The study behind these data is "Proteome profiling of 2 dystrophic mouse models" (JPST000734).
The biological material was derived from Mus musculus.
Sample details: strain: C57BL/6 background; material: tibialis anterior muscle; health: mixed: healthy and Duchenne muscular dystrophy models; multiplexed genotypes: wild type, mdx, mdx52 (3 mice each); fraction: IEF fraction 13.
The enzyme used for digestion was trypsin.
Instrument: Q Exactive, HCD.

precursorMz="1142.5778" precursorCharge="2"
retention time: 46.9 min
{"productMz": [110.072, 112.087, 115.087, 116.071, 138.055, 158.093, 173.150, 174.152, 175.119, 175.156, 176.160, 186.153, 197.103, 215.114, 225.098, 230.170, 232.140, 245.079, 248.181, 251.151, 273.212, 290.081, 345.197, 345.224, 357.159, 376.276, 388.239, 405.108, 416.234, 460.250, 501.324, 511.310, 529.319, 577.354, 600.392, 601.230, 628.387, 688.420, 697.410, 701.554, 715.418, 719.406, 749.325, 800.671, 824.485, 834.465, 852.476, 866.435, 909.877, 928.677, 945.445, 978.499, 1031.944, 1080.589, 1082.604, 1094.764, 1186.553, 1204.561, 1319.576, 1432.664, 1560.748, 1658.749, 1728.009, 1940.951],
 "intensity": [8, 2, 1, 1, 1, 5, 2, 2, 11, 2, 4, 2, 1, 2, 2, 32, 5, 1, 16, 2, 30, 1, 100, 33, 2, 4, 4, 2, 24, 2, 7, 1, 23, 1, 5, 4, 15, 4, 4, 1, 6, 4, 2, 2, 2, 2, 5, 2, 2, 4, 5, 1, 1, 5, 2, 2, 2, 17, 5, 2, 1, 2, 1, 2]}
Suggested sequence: [TMT6plex]-N[Deamidated]ALVSHLDGTTPVC[Carbamidomethyl]EDIGR (secure)
Molecular formula: C93[13C]4H159N26[15N]O34S | Calculated monoisotopic mass: 2283.1368 Da | Matched intensity: 77% | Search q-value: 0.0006
Peak labels: 110.072: imm H, 112.087: imm R-NH3, 158.093: y(1)-NH3, 175.119: y(1), 197.103: SH-CO internal, 215.114: y(2)-NH3, 225.098: SH internal, 230.170: tag ion, 232.140: y(2), 245.079: ED internal, 251.151: HL internal, 290.081: C[Carbamidomethyl]E internal, 345.197: b(1), 345.224: y(3), 357.159: PVC[Carbamidomethyl] internal, 388.239: a(2), 405.108: C[Carbamidomethyl]ED internal, 416.234: b(2), 460.250: y(4), 501.324: a(3), 511.310: b(3)-H2O, 529.319: b(3), 600.392: a(4), 601.230: PVC[Carbamidomethyl]ED internal, 628.387: b(4), 697.410: b(5)-H2O, 715.418: b(5), 749.325: y(6), 824.485: a(6), 834.465: b(6)-H2O, 852.476: b(6), 945.445: y(8), 1080.589: b(8), 1186.553: y(11)-H2O, 1204.561: y(11), 1432.664: y(13)